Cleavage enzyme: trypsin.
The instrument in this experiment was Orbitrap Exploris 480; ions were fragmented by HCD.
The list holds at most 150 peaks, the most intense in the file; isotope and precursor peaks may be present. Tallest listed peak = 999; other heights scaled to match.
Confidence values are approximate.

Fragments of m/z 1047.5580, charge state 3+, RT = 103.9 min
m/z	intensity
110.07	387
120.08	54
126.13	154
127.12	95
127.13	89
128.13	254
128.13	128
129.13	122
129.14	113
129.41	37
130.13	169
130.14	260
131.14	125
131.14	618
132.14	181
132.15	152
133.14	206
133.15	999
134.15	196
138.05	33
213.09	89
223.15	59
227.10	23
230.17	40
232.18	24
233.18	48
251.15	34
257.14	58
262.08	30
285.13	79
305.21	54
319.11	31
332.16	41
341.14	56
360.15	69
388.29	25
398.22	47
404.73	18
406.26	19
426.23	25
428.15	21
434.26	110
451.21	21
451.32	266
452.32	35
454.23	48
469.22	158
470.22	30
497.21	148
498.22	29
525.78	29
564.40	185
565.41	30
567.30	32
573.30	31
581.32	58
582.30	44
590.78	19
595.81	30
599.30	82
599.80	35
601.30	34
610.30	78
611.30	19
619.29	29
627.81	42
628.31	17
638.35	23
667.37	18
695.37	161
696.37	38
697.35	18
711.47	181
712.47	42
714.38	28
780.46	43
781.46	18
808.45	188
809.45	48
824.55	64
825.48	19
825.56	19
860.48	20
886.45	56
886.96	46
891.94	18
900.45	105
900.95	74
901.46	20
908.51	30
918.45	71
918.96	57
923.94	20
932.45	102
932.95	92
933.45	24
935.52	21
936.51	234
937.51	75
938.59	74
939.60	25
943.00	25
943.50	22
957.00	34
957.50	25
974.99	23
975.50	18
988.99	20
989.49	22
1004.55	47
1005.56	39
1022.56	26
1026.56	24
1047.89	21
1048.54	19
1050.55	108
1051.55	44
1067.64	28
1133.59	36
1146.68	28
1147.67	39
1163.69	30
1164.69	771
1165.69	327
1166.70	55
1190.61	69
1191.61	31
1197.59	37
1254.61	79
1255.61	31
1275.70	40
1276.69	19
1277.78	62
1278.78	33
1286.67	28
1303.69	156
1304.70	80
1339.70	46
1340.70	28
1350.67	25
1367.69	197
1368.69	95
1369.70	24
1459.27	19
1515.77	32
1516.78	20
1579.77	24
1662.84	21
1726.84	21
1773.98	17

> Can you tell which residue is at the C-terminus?
K (lysine).

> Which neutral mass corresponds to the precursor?
It comes to 3139.652 Da, via (m/z − 1.00728) × 3.

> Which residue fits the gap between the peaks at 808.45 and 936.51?
The residue mass of glutamine (Q) is 128.06, which matches the gap of 128.06.

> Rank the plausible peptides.
[TMTpro]-EFNLQNM[Oxidation]GLPDFHIPENLFLK[TMTpro], probability 0.99

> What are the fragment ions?
110.07 -> immonium H; 120.08 -> immonium F; 126.13 -> tag reporter; 127.12 -> tag reporter; 127.13 -> tag reporter; 128.13 -> tag reporter; 128.13 -> tag reporter; 129.13 -> tag reporter; 129.14 -> tag reporter; 130.13 -> tag reporter; 130.14 -> tag reporter; 131.14 -> tag reporter; 131.14 -> tag reporter; 132.14 -> tag reporter; 132.15 -> tag reporter; 133.14 -> tag reporter; 133.15 -> tag reporter; 134.15 -> tag reporter; 213.09 -> internal PD; 223.15 -> internal HI-28; 227.10 -> internal PE; 251.15 -> internal HI; 257.14 -> internal FH-28; 262.08 -> internal NM[Oxidation]; 285.13 -> internal FH; 305.21 -> intact tag; 319.11 -> internal NM[Oxidation]G; 341.14 -> internal PEN; 360.15 -> internal PDF; 398.22 -> internal FHI; 406.26 -> a(1); 434.26 -> b(1); 451.32 -> y(1); 452.32 -> y(1) isotope; 454.23 -> internal IPEN; 497.21 -> internal PDFH; 498.22 -> internal PDFH isotope; 564.40 -> y(2); 565.41 -> y(2) isotope; 581.32 -> b(2); 601.30 -> internal PENLF; 610.30 -> internal PDFHI; 611.30 -> internal PDFHI isotope; 667.37 -> a(3); 695.37 -> b(3); 696.37 -> b(3) isotope; 711.47 -> y(3); 712.47 -> y(3) isotope; 714.38 -> internal PENLFL; 780.46 -> a(4); 781.46 -> a(4) isotope; 808.45 -> b(4); 809.45 -> b(4) isotope; 824.55 -> y(4); 825.56 -> y(4) isotope; 908.51 -> a(5); 923.94 -> b(13)-17^2; 932.45 -> b(13)^2; 932.95 -> b(13)^2 isotope; 933.45 -> b(13)^2 2nd isotope; 935.52 -> y(13)-17^2; 936.51 -> b(5); 937.51 -> b(5) isotope; 938.59 -> y(5); 939.60 -> y(5) isotope; 988.99 -> b(14)^2; 989.49 -> b(14)^2 isotope; 1022.56 -> a(6); 1050.55 -> b(6); 1051.55 -> b(6) isotope; 1067.64 -> y(6); 1133.59 -> b(7)-64; 1146.68 -> y(7)-18; 1147.67 -> y(7)-17; 1164.69 -> y(7); 1165.69 -> y(7) isotope; 1166.70 -> y(7) 2nd isotope; 1190.61 -> b(8)-64; 1191.61 -> b(8)-64 isotope; 1197.59 -> b(7); 1254.61 -> b(8); 1255.61 -> b(8) isotope; 1277.78 -> y(8); 1278.78 -> y(8) isotope; 1303.69 -> b(9)-64; 1304.70 -> b(9)-64 isotope; 1339.70 -> a(9); 1340.70 -> a(9) isotope; 1350.67 -> b(9)-17; 1367.69 -> b(9); 1368.69 -> b(9) isotope; 1369.70 -> b(9) 2nd isotope; 1515.77 -> b(11)-64; 1516.78 -> b(11)-64 isotope; 1579.77 -> b(11); 1662.84 -> b(12)-64; 1726.84 -> b(12); 1773.98 -> y(12)

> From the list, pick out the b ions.
b1, b2, b3, b4, b5, b6, b7, b8, b9, b11, b12, b13 and b14.

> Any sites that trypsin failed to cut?
Missed cleavages: none.

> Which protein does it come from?
Apolipoprotein B-100 (APOB, P04114), residues 1260 to 1280.

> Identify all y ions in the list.
y1, y2, y3, y4, y5, y6, y7, y8 and y12.